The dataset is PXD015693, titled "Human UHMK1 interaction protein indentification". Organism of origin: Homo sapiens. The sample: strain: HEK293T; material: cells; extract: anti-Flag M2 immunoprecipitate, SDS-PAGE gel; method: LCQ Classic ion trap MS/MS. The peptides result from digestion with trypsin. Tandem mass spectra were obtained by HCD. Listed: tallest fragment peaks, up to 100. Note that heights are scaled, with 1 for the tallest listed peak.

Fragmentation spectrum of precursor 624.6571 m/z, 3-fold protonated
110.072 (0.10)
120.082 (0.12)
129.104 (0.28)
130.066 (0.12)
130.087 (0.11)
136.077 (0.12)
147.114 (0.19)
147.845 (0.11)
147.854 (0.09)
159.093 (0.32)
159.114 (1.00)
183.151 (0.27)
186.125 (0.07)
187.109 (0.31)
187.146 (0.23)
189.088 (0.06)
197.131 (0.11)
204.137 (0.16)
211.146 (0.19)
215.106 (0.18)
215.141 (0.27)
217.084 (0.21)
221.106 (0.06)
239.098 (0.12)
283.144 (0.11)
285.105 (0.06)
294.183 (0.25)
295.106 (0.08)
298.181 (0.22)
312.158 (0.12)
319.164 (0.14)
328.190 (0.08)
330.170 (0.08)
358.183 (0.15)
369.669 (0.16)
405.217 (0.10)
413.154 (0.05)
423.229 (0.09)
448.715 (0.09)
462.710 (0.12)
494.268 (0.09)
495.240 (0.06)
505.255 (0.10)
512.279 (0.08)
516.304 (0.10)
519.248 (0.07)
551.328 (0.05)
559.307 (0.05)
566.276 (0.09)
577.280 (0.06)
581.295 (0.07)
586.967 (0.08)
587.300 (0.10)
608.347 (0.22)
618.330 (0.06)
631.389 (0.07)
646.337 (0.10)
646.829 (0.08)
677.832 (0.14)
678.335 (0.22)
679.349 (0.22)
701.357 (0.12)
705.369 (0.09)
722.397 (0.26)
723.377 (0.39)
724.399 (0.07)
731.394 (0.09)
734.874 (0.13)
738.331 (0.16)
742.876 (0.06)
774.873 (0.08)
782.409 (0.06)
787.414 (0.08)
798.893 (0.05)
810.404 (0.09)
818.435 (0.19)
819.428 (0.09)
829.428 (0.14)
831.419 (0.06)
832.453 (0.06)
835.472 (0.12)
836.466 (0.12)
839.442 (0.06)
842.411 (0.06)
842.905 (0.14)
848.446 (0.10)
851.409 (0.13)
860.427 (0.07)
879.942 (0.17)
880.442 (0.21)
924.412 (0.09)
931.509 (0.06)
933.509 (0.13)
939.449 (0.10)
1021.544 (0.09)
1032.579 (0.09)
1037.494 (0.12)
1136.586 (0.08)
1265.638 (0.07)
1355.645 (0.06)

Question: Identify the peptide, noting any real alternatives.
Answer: {"LPIM(ox)HQDWLNGKEFK": 0.99}

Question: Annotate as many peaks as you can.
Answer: 147.11 [y(1)], 294.18 [y(2)], 423.23 [y(3)], 551.33 [y(4)], 608.35 [y(5)], 722.40 [y(6)], 835.47 [y(7)], 1021.54 [y(8)], 1136.59 [y(9)], 701.36 [y(11)++], 774.87 [y(12)++], 831.42 [y(13)++], 879.94 [y(14)++], 586.97 [y(14)+++], 211.15 [b(2)], 851.41 [b(7)], 1037.49 [b(8)], 519.25 [b(8)++], 129.10 [y(1)-H2O], 130.09 [y(1)-NH3], 405.22 [y(3)-H2O], 705.37 [y(6)-NH3], 818.44 [y(7)-NH3], 742.88 [y(12)-CH4SO++], 787.41 [b(7)-CH4SO], 183.15 [a(2)], 358.18 [internal PIM(ox)], 495.24 [internal PIM(ox)H], 738.33 [internal PIM(ox)HQD], 110.07 [imm. H], 120.08 [imm. F], 159.09 [imm. W], 587.30 [y(14)+++ M+1], 880.44 [y(14)++ M+1]